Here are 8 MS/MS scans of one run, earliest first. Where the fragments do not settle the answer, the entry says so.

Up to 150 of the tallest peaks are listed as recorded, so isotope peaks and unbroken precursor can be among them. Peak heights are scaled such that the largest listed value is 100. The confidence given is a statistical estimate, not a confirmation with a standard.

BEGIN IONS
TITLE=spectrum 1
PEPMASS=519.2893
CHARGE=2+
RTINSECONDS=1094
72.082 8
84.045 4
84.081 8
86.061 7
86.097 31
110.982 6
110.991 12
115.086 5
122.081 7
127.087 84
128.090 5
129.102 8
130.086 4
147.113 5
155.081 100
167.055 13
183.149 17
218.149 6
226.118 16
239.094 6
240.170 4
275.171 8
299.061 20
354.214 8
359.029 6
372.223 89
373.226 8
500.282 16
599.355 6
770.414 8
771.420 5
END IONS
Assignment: GPIGNVGAPGAK, probability 99%
Neutral mass: 1036.564 Da | Peptide ends: one end was not made by the enzyme | Stretches of unproven order: G1-P2, G4-N5, G7-A8
Peak labels: b2 = 155.081, y4 = 372.223, a2 = 127.087, Imm-L/I = 86.097, int GAP = 226.118, y6 = 500.282, y9 = 770.414, y3 = 275.171, Imm-K-17 = 84.081, y4-18 = 354.214, y1-18 = 129.102, y4 isotope = 373.226, Imm-V = 72.082, y7 = 599.355, y2 = 218.149, y1 = 147.113, a2 isotope = 128.090, y9 isotope = 771.420, a3 = 240.170, y1-17 = 130.086

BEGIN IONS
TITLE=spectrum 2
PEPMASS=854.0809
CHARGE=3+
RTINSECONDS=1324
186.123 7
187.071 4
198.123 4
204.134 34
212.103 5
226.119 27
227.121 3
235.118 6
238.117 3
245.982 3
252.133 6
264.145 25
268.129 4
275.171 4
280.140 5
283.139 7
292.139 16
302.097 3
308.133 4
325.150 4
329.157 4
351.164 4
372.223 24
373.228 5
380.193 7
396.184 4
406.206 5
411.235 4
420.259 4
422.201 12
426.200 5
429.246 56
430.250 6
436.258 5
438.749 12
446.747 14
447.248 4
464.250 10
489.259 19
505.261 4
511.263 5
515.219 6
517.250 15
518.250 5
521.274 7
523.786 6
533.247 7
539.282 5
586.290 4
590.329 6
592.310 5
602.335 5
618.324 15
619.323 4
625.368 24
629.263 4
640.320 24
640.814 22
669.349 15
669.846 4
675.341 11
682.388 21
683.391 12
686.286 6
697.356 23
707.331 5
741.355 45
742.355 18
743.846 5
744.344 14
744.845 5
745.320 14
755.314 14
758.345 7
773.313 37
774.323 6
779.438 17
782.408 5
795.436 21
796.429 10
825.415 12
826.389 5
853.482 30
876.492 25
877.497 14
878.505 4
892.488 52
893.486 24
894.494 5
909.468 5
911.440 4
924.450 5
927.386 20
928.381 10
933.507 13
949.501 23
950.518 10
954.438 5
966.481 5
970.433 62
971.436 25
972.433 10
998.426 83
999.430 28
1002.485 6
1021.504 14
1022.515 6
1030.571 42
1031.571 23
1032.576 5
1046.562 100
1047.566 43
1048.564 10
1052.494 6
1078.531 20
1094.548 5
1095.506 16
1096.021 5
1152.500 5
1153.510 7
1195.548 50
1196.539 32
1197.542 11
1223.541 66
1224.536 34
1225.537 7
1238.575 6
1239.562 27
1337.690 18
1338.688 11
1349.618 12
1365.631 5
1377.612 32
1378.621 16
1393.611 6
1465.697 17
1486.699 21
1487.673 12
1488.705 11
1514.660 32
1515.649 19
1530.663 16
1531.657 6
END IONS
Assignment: GDRGENGSPGAPGAPGHPGPP(+15.99)GPVGPAGK, probability 45%; alternatively GDRGENGSPGAPGAPGHP(+15.99)GPPGPVGPAGK, probability 25%
Positional isomers that this scan does not fully resolve.
Neutral mass: 2559.221 Da
Peak labels (best match): y12 = 1046.562, b11 = 998.426, b14 = 1223.541, a11 = 970.433, y5 = 429.246, y10 = 892.488, a14 = 1195.548, y12 isotope = 1047.566, b8 = 773.313, y2 = 204.134, b14 isotope = 1224.536, b16 = 1377.612, b17 = 1514.660, b11 isotope = 999.430, int PGA = 226.119, a11 isotope = 971.436, y10 isotope = 893.486, y4 = 372.223, y7 = 625.368, y11 = 949.501, y8 = 682.388, y9 = 795.436, b10 = 927.386, y15 = 1337.690, int PGH = 292.139, b16 isotope = 1378.621, y15^2 = 669.349, int PGAPGH = 517.250, y10^2 = 446.747, a8 = 745.320, b8-18 = 755.314, int PGPP(+15.99)G = 422.201, y8 isotope = 683.391, a16 = 1349.618, y15 isotope = 1338.688, a11 2nd isotope = 972.433, int PP(+15.99)GPV = 464.250, y12 2nd isotope = 1048.564, int GAPG = 283.139, int PP(+15.99)GPVG = 521.274, int PGAPG = 380.193, y2-18 = 186.123, b13 isotope = 1153.510, b14 2nd isotope = 1225.537, y5 isotope = 430.250, int PGP = 252.133, b8 isotope = 774.323, int HP = 235.118, b5 = 515.219, y12^2 = 523.786, b7 = 686.286, y23^2 = 966.481, b13 = 1152.500, y13^2 = 592.310, y4 isotope = 373.228, int PGAPGH isotope = 518.250, y10 2nd isotope = 894.494, b6 = 629.263, y3 = 275.171, int GPP(+15.99)G = 325.150, y15^2 isotope = 669.846, int GPP(+15.99) = 268.129, b3 = 329.157, y10^2 isotope = 447.248, int GE = 187.071, int PGA isotope = 227.121

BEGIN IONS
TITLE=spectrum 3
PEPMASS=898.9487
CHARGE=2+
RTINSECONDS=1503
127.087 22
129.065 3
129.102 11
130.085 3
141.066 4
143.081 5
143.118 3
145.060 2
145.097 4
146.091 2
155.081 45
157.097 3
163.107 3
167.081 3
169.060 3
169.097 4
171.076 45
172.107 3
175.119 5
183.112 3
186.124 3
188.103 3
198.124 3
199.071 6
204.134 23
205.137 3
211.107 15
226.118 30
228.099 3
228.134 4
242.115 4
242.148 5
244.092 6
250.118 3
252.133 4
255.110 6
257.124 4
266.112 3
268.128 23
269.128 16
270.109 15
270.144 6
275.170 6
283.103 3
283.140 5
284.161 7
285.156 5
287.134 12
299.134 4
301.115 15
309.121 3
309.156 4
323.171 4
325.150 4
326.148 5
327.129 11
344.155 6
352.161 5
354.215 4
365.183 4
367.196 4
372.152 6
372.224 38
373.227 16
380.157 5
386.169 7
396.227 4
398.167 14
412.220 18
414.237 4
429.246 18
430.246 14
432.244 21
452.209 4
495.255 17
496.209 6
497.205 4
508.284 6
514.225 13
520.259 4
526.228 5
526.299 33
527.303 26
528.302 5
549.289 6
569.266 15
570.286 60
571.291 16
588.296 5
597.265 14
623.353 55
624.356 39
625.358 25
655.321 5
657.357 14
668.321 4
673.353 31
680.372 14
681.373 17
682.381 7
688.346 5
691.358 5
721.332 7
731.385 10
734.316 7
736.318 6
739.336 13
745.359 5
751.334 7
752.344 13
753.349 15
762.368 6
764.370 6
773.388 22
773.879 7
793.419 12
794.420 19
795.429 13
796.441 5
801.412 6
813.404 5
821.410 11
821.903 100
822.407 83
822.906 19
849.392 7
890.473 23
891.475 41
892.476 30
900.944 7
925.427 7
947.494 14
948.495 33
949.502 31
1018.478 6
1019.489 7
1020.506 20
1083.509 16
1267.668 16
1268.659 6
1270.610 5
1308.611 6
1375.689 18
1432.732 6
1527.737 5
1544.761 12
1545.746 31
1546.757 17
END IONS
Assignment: VGP(+15.99)PGPSGNAGPP(+15.99)GPPGPAGK, probability 55%; alternatively VGPP(+15.99)GPSGNAGPP(+15.99)GPPGPAGK, probability 15%
Positional isomers that this scan does not fully resolve.
Neutral mass: 1795.883 Da
Peak labels (best match): y7 = 623.353, y7 isotope = 624.356, y4 = 372.224, y6 = 526.299, int AGP = 226.118, y7 2nd isotope = 625.358, y10 = 890.473, int GP(+15.99)P = 268.128, y2 = 204.134, y5-17 = 412.220, y5 = 429.246, y4 isotope = 373.227, y11 = 947.494, y8 = 680.372, y9 = 793.419, a2 = 129.102, y3 = 275.170, b3 = 270.144, y18 = 1527.737, a3 = 242.148, int GPAG = 283.140, b3-18 = 252.133, int P(+15.99)PGP = 365.183, int GP(+15.99)PG = 325.150, b4 = 367.196, int GPS = 242.115, int PGPA = 323.171, int GPPG = 309.156, int GPSG = 299.134, y4-18 = 354.215, b2 = 157.097, y2-18 = 186.124, y2 isotope = 205.137, y1-17 = 130.085

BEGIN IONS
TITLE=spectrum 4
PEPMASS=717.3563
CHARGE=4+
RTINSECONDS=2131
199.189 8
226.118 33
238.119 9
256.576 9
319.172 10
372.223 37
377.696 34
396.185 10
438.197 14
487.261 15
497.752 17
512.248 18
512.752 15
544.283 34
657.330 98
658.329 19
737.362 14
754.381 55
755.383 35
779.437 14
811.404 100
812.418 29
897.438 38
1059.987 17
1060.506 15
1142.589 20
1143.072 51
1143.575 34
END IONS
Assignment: GDAGAP(+15.99)GERGPPGLAGAPGLRGGAGPP(+15.99)GPEGGK, probability 10%; alternatively GDAGAPGERGPP(+15.99)GLAGAPGLRGGAGPP(+15.99)GPEGGK, probability 10%; alternatively GDAGAPGERGPPGLAGAP(+15.99)GLRGGAGPP(+15.99)GPEGGK, probability 10%
Positional isomers that this scan does not fully resolve.
Neutral mass: 2865.396 Da
Peak labels (best match): y9 = 811.404, y7 = 657.330, y8 = 754.381, y8 isotope = 755.383, y8^2 = 377.696, y6 = 544.283, y7 isotope = 658.329, y5 = 487.261, b12-18 = 1060.506, y8-17 = 737.362

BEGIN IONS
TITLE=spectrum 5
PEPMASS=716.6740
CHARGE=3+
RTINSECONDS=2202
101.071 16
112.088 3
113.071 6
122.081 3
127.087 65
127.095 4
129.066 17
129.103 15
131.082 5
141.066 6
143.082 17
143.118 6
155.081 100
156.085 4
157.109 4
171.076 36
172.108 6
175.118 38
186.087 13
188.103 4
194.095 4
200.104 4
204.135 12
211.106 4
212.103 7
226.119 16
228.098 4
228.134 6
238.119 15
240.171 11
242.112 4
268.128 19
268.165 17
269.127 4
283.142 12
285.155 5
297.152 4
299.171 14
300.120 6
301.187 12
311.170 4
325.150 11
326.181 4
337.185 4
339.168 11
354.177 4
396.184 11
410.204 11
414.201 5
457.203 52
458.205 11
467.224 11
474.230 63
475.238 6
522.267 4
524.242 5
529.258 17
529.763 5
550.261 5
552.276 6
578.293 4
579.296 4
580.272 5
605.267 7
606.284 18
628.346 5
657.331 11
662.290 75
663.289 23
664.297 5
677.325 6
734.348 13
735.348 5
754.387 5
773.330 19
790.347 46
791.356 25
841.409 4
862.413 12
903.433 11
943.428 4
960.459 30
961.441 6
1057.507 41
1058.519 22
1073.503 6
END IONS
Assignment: GAAGPP(+15.99)GPP(+15.99)GAAGTPGLQGMP(+15.99)GER, probability 70%
Neutral mass: 2147.000 Da
Peak labels: int GP = 155.081, y6 = 662.290, int GP-28 = 127.087, y4 = 474.230, y4-17 = 457.203, y7 = 790.347, y10 = 1057.507, y1 = 175.118, int P(+15.99)G = 171.076, y9 = 960.459, y7 isotope = 791.356, y6 isotope = 663.289, y10 isotope = 1058.519, int GPP(+15.99) = 268.128, y7-17 = 773.330, int PGL = 268.165, int AA = 143.082, b2 = 129.066, y10^2 = 529.258, a2 = 101.071, int AGP = 226.119, int GLQ = 299.171, b9 = 734.348, int QG = 186.087, b11 = 862.413, int AGPP(+15.99) = 339.168, int PP(+15.99)GAA = 410.204, b6 = 467.224, int GPP(+15.99)G = 325.150, y4-17 isotope = 458.205, y8 = 903.433, y5 = 605.267, b14-18 = 1073.503, a3 = 172.108, int P(+15.99)GE = 300.120, b7 = 524.242, y6 2nd isotope = 664.297, b9 isotope = 735.348, y10^2 isotope = 529.763, y9-17 = 943.428, y18^2 = 841.409, b3 = 200.104, b5 = 354.177, y1-18 = 157.109, int GP isotope = 156.085, a5 = 326.181, int PP(+15.99) = 211.106, int P(+15.99)GA = 242.112, Imm-R-17 = 112.088

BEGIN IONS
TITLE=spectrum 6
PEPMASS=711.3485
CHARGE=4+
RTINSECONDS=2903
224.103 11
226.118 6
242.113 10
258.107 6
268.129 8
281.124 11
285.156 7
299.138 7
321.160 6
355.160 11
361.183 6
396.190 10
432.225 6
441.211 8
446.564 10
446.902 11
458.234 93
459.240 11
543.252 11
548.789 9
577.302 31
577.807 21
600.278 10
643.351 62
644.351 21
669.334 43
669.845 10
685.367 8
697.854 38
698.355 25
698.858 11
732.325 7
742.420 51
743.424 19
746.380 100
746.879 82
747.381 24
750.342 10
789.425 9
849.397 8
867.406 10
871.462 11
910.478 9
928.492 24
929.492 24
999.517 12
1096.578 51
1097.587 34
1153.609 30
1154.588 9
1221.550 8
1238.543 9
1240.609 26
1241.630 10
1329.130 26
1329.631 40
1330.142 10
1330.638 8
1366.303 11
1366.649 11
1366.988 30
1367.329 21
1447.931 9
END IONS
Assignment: GEQGPP(+15.99)GPP(+15.99)GFQGLPGPSGPAGEVGKPGER, probability 30%
Neutral mass: 2841.365 Da
Peak labels: y16^2 = 746.380, y4 = 458.234, y16^2 isotope = 746.879, y6 = 643.351, y7 = 742.420, y11 = 1096.578, y15^2 = 697.854, y11 isotope = 1097.587, y12^2 = 577.302, y15^2 isotope = 698.355, y9 = 928.492, y9 isotope = 929.492, y16^2 2nd isotope = 747.381, y6 isotope = 644.351, y12^2 isotope = 577.807, y7 isotope = 743.424, y10 = 999.517, int PP(+15.99)GFQ = 543.252, int GPS-18 = 224.103, y4 isotope = 459.240, y8 = 871.462, y15^2 2nd isotope = 698.858, int PAGE = 355.160, y14^3 isotope = 446.902, y14^3 = 446.564, int QGPP(+15.99) = 396.190, int GPS = 242.113, int PP(+15.99)GFQG = 600.278, y11^2 = 548.789, y9-18 = 910.478, b13 = 1238.543, y4-17 = 441.211, int GPP(+15.99) = 268.129, y5-17^2 = 285.156, int GPA = 226.118, y3 = 361.183, int EQ = 258.107

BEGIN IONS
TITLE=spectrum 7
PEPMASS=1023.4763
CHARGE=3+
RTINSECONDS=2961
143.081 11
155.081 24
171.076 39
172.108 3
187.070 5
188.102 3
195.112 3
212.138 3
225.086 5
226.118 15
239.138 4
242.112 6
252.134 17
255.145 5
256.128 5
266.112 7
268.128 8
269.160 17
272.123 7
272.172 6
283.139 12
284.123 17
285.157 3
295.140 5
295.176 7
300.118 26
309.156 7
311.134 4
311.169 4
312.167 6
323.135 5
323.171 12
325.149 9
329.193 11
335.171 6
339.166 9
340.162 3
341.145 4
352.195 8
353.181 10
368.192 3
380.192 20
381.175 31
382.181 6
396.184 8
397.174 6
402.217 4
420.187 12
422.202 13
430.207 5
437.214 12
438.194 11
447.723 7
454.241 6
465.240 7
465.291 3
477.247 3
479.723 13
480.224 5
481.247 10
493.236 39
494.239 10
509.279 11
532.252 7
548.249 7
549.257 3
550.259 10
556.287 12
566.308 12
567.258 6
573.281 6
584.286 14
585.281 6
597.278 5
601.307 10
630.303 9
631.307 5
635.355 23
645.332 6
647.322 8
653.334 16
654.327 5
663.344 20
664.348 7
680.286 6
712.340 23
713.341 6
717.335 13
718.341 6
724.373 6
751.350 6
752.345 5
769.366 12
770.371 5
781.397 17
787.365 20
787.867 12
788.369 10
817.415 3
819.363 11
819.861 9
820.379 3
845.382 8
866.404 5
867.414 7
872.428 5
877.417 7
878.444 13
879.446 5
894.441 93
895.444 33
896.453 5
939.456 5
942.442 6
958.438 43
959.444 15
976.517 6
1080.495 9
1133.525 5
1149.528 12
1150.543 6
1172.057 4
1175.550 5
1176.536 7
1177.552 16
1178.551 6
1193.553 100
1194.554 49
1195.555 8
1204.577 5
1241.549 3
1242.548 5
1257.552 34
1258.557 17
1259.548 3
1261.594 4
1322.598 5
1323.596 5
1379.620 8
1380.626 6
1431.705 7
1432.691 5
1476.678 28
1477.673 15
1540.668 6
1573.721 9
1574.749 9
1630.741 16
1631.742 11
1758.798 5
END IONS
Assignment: GLP(+15.99)GPPGAPGPQGFQGPPGEP(+15.99)GEP(+15.99)GASGP(+15.99)MGPR, probability 20%; alternatively GLP(+15.99)GPPGAPGPQGFQGPPGEP(+15.99)GEP(+15.99)GASGPM(+15.99)GPR, probability 15%
Positional isomers that this scan does not fully resolve.
Neutral mass: 3067.407 Da
Peak labels (best match): y10 = 958.438, y13 = 1257.552, a8 = 635.355, b8 = 663.344, y13 isotope = 1258.557, y10 isotope = 959.444, y7 = 717.335, y10^2 = 479.723, b4-18 = 323.171, y17^2 = 819.363, y3 = 329.193, y6 = 630.303, y17^2 isotope = 819.861, b16 = 1431.705, b8 isotope = 664.348, b8-18 = 645.332, y16 = 1540.668, y3-17 = 312.167, y5 = 573.281, y2 = 272.172, y7 isotope = 718.341, y10^2 isotope = 480.224, y2-17 = 255.145, y6 isotope = 631.307, b10 = 817.415

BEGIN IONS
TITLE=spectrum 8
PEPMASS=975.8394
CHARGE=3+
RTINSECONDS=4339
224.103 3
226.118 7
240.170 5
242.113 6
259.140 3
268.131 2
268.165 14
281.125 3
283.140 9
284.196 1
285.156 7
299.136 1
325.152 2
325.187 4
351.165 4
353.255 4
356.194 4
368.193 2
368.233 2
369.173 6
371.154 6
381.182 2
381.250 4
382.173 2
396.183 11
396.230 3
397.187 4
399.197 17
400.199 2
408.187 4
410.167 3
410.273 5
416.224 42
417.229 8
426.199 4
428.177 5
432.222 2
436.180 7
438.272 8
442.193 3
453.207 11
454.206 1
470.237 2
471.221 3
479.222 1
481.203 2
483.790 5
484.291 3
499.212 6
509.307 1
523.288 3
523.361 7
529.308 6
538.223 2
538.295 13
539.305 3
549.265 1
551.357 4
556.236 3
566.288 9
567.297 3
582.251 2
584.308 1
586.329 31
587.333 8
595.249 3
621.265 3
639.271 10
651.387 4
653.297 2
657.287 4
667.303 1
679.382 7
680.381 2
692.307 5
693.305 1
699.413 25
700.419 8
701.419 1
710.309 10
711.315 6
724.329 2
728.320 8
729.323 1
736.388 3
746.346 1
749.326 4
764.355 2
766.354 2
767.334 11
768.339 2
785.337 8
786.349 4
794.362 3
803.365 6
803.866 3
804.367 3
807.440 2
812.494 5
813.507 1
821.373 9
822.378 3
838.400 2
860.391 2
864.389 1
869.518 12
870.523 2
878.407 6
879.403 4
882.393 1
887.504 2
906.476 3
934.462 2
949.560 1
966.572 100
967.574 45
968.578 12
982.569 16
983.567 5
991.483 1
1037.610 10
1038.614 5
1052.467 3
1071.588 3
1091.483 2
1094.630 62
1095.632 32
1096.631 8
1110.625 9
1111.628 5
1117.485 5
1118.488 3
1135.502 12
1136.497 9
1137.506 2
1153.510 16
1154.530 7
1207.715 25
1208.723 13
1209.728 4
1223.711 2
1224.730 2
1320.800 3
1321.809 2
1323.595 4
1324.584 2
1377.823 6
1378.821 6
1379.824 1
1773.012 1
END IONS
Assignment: GPSGEAGTAGPP(+15.99)GTP(+15.99)GPQGLLGAPGILGLPGSR, probability 65%
Neutral mass: 2924.496 Da
Peak labels: y10 = 966.572, y12 = 1094.630, y10 isotope = 967.574, y4 = 416.224, y12 isotope = 1095.632, y6 = 586.329, y13 = 1207.715, y7 = 699.413, y4-17 = 399.197, b14 = 1153.510, int PGI = 268.165, y13 isotope = 1208.723, y9 = 869.518, b14-18 = 1135.502, y10 2nd isotope = 968.578, b10-18 = 767.334, int P(+15.99)GPQG = 453.207, b8-18 = 639.271, b9-18 = 710.309, y11 = 1037.610, int P(+15.99)GPQGL = 566.288, int GPQ = 283.140, b14-18 isotope = 1136.497, y6 isotope = 587.333, y4 isotope = 417.229, y12 2nd isotope = 1096.631, b9 = 728.320, int PGILG = 438.272, b10 = 785.337, y7 isotope = 700.419, y6-17^2 = 285.156, int PQ = 226.118, b6 = 499.212, y15 isotope = 1378.821, y15 = 1377.823, b3 = 242.113, y5 = 529.308, b9-18 isotope = 711.315, int PSGE = 371.154, y10^2 = 483.790, y8 = 812.494, b5 = 428.177, y11 isotope = 1038.614, int PGIL = 381.250, int PGILGL = 551.357, y13 2nd isotope = 1209.728, int GLPG = 325.187, b8 = 657.287, b5-18 = 410.167, b13 = 1052.467, y10^2 isotope = 484.291, b7 = 556.236, a6 = 471.221, y14 = 1320.800, b4-18 = 281.125, y12-17^2 = 539.305, b3-18 = 224.103, int PSGEA = 442.193, b6-18 = 481.203, b10-18 isotope = 768.339, y9 isotope = 870.523, y4-17 isotope = 400.199, b7-18 = 538.223, y14 isotope = 1321.809, int GPP(+15.99)G = 325.152, b14-18 2nd isotope = 1137.506, b4 = 299.136, int GLL = 284.196, int P(+15.99)GPQG isotope = 454.206, int PQGLL = 509.307, y19 = 1773.012, b9 isotope = 729.323, y15 2nd isotope = 1379.824, y7 2nd isotope = 701.419, b11-18 = 864.389, b11 = 882.393

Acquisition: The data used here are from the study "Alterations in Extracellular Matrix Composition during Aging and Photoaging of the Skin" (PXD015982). The sample originates from Homo sapiens. Cryo-milled skin was extracted step-wise into a cellular fraction (NaCl/CHAPS), a soluble ECM fraction (chaotrope) and an insoluble ECM fraction (CNBr digest). Each fraction was digested by FASP with trypsin and analysed by nanoLC C18 120-min gradient on an LTQ Orbitrap Velos with top-20 CID. The digesting enzyme was trypsin. Note that the instrument was LTQ Orbitrap Velos.